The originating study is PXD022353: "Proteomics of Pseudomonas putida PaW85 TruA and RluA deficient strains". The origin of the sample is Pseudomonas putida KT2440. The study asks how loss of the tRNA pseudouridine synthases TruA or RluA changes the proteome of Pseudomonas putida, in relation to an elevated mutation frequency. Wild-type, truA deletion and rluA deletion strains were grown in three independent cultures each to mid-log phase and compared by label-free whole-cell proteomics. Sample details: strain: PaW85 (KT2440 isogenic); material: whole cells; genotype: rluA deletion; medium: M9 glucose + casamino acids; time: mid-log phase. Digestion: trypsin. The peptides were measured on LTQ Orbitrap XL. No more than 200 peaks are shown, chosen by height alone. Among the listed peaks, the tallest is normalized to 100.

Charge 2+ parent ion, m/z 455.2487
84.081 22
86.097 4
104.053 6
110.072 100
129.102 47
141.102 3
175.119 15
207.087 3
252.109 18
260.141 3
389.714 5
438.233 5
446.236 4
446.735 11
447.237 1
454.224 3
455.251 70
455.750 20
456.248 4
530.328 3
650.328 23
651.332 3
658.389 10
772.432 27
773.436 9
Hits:
  HNQLIER (0.98)
Theoretical neutral mass: 908.4828 Da; Precursor error: +0.0 ppm; Species: Pseudomonas putida
Ions assigned: 86.097 (Imm-L/I), 110.072 (Imm-H), 175.119 (y1), 252.109 (b2), 446.735 (prec-NH3++), 447.237 (prec-NH3++ isotope), 455.251 (prec++), 455.750 (prec++ isotope), 456.248 (prec++ 2nd isotope), 530.328 (y4), 658.389 (y5), 772.432 (y6), 773.436 (y6 isotope)